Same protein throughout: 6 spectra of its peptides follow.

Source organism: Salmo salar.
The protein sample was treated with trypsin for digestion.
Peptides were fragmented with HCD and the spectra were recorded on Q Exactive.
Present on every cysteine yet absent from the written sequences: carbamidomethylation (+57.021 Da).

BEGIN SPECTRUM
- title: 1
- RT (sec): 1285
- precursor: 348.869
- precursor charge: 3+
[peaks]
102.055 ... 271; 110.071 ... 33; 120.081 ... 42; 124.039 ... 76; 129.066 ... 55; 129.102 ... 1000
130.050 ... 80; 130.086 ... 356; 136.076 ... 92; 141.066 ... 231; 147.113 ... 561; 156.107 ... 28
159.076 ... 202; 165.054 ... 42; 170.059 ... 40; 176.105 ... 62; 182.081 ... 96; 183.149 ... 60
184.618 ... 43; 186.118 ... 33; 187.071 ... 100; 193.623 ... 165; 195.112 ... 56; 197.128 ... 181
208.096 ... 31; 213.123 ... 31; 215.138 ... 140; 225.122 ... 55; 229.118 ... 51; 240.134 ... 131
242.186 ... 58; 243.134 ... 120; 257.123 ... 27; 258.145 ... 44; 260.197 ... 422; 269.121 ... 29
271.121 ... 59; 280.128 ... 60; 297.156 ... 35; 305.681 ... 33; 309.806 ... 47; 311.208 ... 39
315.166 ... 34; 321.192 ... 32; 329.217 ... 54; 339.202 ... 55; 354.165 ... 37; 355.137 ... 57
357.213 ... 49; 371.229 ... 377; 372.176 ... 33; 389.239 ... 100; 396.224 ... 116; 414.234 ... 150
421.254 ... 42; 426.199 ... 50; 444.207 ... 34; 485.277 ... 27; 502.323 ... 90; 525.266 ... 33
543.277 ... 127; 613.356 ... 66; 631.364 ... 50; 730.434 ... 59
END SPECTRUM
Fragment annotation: 147.11 y1; 260.20 y2; 389.24 y3; 502.32 y4; 631.36 y5; 730.43 y6; 187.07 b2; 315.17 b3; 414.23 b4; 543.28 b5; 129.10 y1-18; 130.09 y1-17; 242.19 y2-18; 371.23 y3-18; 186.12 y3-18(2+); 613.36 y5-18; 421.25 y7-17(2+); 297.16 b3-18; 396.22 b4-18; 525.27 b5-18; 159.08 a2; 215.14 int(EI-28); 225.12 int(EI-18); 229.12 int(VE); 240.13 int(EK-18); 243.13 int(EI); 258.15 int(EK); 339.20 int(EKV-18); 354.17 int(EIE-18); 357.21 int(EKV); 372.18 int(EIE); 102.06 immonium E
Shortlist: {"GEKVEIELK": "near certain, 99%"}

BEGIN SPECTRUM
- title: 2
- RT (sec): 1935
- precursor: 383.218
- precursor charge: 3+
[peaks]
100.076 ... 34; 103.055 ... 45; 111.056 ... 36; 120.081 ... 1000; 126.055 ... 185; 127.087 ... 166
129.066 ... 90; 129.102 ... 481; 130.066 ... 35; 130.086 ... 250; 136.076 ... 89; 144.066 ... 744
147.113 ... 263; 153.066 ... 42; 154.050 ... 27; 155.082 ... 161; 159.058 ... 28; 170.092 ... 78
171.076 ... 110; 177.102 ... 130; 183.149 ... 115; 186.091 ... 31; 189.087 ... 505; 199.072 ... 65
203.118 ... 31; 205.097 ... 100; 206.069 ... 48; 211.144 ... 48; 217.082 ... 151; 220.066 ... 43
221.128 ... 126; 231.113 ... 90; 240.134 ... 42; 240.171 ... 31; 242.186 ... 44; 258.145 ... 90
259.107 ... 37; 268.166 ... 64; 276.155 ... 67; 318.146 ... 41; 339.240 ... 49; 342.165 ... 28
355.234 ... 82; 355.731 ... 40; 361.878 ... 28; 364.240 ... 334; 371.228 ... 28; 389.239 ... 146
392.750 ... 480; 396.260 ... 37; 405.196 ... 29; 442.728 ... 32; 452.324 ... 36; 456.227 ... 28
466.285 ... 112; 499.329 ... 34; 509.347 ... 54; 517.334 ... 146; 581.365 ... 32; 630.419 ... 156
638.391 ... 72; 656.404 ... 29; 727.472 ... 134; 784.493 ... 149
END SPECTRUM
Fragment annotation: 147.11 y1; 276.16 y2; 389.24 y3; 517.33 y4; 630.42 y5; 727.47 y6; 364.24 y6(2+); 784.49 y7; 392.75 y7(2+); 466.29 y8(2+); 217.08 b2; 129.10 y1-18; 130.09 y1-17; 258.15 y2-18; 130.07 y2-17(2+); 371.23 y3-18; 499.33 y4-18; 355.23 y6-18(2+); 199.07 b2-18; 189.09 a2; 127.09 int(GP-28); 155.08 int(GP); 177.10 int(FG-28); 183.15 int(PL-28); 205.10 int(FG); 211.14 int(PL); 242.19 int(LK); 268.17 int(GPL); 339.24 int(PLK); 396.26 int(GPLK); 452.32 int(PLKL); 581.37 int(PLKLE); 120.08 immonium F
Shortlist: {"DTFGPLKLEK": "near certain, 99%"}

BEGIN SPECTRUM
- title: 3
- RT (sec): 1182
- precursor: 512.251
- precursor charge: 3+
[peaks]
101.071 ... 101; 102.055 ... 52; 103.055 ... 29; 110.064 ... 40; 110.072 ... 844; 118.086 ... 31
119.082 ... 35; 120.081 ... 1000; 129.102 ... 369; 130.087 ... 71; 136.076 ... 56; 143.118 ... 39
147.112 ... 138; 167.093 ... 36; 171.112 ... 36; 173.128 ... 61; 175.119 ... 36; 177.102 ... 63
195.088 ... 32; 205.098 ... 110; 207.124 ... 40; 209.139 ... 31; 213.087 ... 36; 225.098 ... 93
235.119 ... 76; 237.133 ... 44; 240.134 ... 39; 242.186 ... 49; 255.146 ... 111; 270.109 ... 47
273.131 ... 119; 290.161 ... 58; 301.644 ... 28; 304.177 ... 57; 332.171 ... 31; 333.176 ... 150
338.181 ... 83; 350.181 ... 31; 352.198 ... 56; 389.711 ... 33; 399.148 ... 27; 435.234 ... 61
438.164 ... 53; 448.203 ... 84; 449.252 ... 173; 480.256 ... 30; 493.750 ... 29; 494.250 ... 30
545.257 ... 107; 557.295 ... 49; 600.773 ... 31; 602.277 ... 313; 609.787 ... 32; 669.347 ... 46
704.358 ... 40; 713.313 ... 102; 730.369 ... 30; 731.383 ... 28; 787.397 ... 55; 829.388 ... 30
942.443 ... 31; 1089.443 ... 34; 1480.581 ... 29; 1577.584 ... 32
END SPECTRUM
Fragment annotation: 147.11 y1; 333.18 y3; 167.09 y3(2+); 448.20 y4; 545.26 y5; 273.13 y5(2+); 602.28 y6; 301.64 y6(2+); 205.10 b2; 704.36 b6; 129.10 y1-18; 130.09 y1-17; 713.31 y7-17; 600.77 y11-17(2+); 787.40 b7-18; 177.10 a2; 143.12 int(GL-28); 171.11 int(GL); 213.09 int(PD); 242.19 int(LK); 270.11 int(GPD); 399.15 int(PDGE); 101.07 immonium Q; 102.06 immonium E; 120.08 immonium F
Shortlist: {"FGLKEETQGPDGEK": "near certain, 99%"}

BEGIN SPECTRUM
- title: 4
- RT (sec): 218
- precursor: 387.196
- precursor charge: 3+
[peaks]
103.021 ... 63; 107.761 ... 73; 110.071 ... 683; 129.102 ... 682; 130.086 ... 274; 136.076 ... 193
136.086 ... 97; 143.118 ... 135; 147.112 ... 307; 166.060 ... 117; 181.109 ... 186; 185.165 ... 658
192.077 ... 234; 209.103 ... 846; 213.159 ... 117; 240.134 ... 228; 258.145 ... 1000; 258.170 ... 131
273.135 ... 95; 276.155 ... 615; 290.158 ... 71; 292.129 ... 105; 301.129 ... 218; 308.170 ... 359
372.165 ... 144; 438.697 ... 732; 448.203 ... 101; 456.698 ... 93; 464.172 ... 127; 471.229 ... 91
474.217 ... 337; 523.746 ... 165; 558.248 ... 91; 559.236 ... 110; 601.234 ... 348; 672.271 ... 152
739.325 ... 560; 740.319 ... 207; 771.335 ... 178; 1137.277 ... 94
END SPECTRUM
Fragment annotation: 147.11 y1; 276.16 y2; 448.20 y4; 739.33 y6; 438.70 y7(2+); 474.22 y8(2+); 523.75 y9(2+); 213.16 b2; 129.10 y1-18; 130.09 y1-17; 258.15 y2-18; 558.25 y5-18; 559.24 y5-17; 185.17 a2; 181.11 int(AH-28); 209.10 int(AH); 273.14 int(HY-28); 292.13 int(YQ); 301.13 int(HY); 308.17 int(VAH); 372.17 int(AHY); 110.07 immonium H; 136.08 immonium Y
Shortlist: {"IVAHYQGDEK": "near certain, 99%"}

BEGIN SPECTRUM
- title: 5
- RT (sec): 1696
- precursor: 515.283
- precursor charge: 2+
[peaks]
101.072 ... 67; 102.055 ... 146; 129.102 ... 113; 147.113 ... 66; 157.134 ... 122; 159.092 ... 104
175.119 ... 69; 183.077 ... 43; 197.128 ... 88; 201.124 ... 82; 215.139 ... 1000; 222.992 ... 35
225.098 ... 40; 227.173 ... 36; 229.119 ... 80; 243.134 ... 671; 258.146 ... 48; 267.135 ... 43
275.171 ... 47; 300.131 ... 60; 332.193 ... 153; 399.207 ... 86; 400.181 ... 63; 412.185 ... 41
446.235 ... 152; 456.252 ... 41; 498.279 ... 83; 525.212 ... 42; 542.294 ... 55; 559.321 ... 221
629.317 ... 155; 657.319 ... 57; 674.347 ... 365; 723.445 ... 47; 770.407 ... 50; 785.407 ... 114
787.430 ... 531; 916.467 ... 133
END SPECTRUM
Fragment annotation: 147.11 y1; 275.17 y2; 332.19 y3; 446.24 y4; 559.32 y5; 674.35 y6; 787.43 y7; 916.47 y8; 243.13 b2; 129.10 y1-18; 258.15 y2-17; 542.29 y5-17; 657.32 y6-17; 770.41 y7-17; 215.14 a2; 201.12 int(ID-28); 229.12 int(ID); 300.13 int(NGQ); 400.18 int(DLNG); 101.07 immonium Q; 102.06 immonium E
Shortlist: {"LEIDLNGQK": "near certain, 99%"}
Probably mixed in: LAQSNGWGVMVSHR (3+, m/z 514.59): 175.12 y1; 399.21 y3; 498.28 y4; 629.32 y5; 785.41 y7

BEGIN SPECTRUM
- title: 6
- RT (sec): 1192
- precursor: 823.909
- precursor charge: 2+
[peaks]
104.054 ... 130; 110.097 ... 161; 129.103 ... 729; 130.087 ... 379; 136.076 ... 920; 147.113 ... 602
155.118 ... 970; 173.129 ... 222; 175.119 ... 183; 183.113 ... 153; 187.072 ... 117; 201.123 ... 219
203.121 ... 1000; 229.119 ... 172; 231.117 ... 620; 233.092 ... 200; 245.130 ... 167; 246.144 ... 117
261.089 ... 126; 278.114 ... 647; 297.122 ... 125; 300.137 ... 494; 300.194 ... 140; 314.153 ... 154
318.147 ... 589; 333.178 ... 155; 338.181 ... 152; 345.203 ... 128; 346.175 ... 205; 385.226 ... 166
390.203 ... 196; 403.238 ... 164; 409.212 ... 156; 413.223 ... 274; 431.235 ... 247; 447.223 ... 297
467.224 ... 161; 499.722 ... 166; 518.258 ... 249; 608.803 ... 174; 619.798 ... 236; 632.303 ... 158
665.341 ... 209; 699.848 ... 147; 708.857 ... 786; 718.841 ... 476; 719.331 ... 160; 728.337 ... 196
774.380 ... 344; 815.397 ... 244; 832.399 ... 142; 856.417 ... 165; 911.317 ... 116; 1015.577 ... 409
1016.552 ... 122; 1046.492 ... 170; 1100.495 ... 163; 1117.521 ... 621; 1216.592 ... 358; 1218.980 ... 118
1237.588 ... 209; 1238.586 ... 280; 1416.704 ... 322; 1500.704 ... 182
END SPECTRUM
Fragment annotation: 147.11 y1; 333.18 y3; 390.20 y4; 447.22 y5; 518.26 y6; 632.30 y7; 1046.49 y10; 1117.52 y11; 1216.59 y12; 608.80 y12(2+); 665.34 y13(2+); 1416.70 y14; 708.86 y14(2+); 774.38 y15(2+); 231.12 b2; 318.15 b3; 431.24 b4; 1500.70 b15; 129.10 y1-18; 130.09 y1-17; 1100.50 y11-17; 699.85 y14-18(2+); 300.14 b3-18; 413.22 b4-18; 203.12 a2; 403.24 a4; 815.40 precursor-17(2+); 173.13 int(SL-28); 183.11 int(SL-18); 187.07 int(GE); 201.12 int(SL); 300.19 int(SLV); 104.05 immonium M
Shortlist: {"VMSLVAERENAGGGEK": "near certain, 99%"}

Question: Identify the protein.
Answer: Complement C4 (LOC106573398, A0ABM3EVL7).